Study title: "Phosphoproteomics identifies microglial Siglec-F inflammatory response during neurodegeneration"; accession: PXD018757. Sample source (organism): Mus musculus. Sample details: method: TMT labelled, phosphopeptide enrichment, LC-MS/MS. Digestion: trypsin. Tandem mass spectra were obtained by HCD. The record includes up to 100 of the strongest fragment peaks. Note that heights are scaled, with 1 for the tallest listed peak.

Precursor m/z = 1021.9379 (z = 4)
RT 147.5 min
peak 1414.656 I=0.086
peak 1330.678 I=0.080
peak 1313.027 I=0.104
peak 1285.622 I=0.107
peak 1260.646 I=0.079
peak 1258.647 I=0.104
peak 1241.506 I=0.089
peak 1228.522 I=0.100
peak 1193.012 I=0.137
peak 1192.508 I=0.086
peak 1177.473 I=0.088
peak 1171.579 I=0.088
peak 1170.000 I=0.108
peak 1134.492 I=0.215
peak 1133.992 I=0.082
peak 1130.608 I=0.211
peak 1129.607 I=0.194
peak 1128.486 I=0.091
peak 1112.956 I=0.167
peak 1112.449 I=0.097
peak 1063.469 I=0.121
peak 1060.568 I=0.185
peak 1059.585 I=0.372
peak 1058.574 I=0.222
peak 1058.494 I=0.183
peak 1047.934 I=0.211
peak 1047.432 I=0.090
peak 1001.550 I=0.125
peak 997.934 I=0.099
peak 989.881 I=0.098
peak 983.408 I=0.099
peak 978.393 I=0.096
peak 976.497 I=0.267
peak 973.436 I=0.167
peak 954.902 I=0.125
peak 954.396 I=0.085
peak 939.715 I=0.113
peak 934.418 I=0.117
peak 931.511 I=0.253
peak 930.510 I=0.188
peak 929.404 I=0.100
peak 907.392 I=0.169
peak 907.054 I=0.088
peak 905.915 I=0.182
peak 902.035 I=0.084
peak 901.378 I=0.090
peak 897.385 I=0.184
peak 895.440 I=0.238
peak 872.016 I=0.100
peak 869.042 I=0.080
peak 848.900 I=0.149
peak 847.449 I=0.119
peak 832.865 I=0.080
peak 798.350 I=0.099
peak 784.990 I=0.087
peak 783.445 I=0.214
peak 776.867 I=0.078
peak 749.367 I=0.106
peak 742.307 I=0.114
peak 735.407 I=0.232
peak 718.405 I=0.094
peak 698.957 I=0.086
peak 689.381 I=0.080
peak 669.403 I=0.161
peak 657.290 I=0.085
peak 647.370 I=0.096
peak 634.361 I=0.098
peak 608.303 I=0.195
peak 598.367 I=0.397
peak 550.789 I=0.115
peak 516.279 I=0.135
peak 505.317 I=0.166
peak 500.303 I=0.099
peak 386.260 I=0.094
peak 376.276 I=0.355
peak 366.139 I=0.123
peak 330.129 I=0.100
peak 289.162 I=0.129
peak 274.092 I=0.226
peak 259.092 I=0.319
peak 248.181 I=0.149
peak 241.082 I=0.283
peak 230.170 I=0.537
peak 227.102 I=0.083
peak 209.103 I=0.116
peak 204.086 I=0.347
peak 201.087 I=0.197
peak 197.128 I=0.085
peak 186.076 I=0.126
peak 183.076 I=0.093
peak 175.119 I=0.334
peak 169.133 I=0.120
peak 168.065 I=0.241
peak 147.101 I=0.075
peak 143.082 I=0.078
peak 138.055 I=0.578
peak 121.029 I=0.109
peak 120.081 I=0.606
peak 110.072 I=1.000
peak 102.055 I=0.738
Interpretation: [+229.1629]-MQSIARDS[+79.9663]DEGS[+79.9663]EEEFFDAHENLYC[+57.0215]TEEK[+229.1629]
Certainty: 0.95
Modifications: a TMT 6/10/11-plex tag on the N-terminus, phosphorylation on S8, phosphorylation on S12, carbamidomethylation on C25 and a TMT 6/10/11-plex tag on K29
Calculated mass: 4083.6834 Da
Precursor error: +9.6 ppm
Explained intensity: 31%
Bonds covered: 12 of 28
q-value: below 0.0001
Source protein: Membrane-associated phosphatidylinositol transfer protein 2 (Pitpnm2, Q6ZPQ6)
Position in protein: 327-355
Taxon: Mus musculus
Order not shown by the fragments: M1-I4, A5-D7, S8-D9, E10-H20
Ions assigned: [(102.055, "immonium E"), (110.072, "immonium H"), (120.081, "immonium F"), (230.170, "intact tag"), (376.276, "y1"), (505.317, "y2"), (516.279, "b7 2+"), (550.789, "b8-H3PO4 2+"), (608.303, "b9-H3PO4 2+"), (634.361, "y3"), (657.290, "b9 2+"), (689.381, "b4"), (735.407, "y4"), (895.440, "y5"), (934.418, "y13-NH3 2+"), (978.393, "b15-H3PO4 2+"), (1058.494, "y6"), (1171.579, "y7"), (1285.622, "y8"), (1313.027, "y19-H2O 2+"), (1414.656, "y9")]